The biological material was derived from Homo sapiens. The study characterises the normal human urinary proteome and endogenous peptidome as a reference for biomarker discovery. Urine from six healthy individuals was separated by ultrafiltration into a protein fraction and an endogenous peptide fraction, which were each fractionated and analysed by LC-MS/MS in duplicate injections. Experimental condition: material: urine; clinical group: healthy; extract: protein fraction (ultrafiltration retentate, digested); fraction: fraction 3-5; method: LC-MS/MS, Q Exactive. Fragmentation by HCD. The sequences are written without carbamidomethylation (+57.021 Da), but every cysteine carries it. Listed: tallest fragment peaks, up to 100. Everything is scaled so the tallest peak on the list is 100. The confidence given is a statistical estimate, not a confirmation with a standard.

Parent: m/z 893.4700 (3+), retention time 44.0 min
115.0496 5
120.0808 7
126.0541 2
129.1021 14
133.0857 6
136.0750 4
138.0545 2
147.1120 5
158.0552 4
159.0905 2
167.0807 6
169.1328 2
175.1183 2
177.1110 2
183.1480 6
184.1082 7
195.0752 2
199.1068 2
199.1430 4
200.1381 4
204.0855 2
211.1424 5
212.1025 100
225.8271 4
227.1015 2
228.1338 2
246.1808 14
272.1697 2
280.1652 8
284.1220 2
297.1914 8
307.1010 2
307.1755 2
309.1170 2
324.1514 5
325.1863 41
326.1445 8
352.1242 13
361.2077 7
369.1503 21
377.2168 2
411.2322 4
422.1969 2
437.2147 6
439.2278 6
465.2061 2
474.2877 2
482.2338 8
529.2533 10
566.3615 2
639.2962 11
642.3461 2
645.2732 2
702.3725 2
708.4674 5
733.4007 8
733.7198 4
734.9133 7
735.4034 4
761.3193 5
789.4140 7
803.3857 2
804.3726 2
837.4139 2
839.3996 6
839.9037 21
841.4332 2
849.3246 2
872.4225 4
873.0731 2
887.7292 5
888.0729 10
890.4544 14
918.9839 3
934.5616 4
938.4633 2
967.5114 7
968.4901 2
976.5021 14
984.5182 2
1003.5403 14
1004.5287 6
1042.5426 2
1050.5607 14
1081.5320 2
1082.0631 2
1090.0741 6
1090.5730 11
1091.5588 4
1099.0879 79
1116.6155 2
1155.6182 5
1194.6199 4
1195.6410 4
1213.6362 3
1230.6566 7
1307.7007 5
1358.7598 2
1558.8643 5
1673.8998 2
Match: [Carbamyl]-NPNLPPETVDSLKNILTSNNIDVK
Assignment confidence: near certain
Other possibilities: -
Molecular formula: C115H192N32O41 | Calculated mass: 2677.3923 Da | Matched intensity: 45% | Backbone bonds with an ion: 17 of 23 | Taxon: Homo sapiens | Measured neutral mass: 2677.388 Da | Residues whose order the peaks leave open: P2-N3, P6-V9, S11-L12
Annotated peaks: 147.1120 is y1, 246.1808 is y2, 361.2077 is y3, 474.2877 is y4, 702.3725 is y6, 789.4140 is y7, 890.4544 is y8, 1003.5403 is y9, 1116.6155 is y10, 1230.6566 is y11, 1358.7598 is y12, 1558.8643 is y14, 1673.8998 is y15, 1050.5607 is y19(2+), 1099.0879 is y20(2+), 1155.6182 is y21(2+), 158.0552 is b1, 369.1503 is b3, 482.2338 is b4, 129.1021 is y1-H2O, 437.2147 is y8-NH3(2+), 1213.6362 is y11-NH3, 1090.0741 is y20-H2O(2+), 1090.5730 is y20-NH3(2+), 352.1242 is b3-NH3, 465.2061 is b4-NH3, 324.1514 is internal-PPE, 325.1863 is internal-PNL, 639.2962 is internal-PPETVD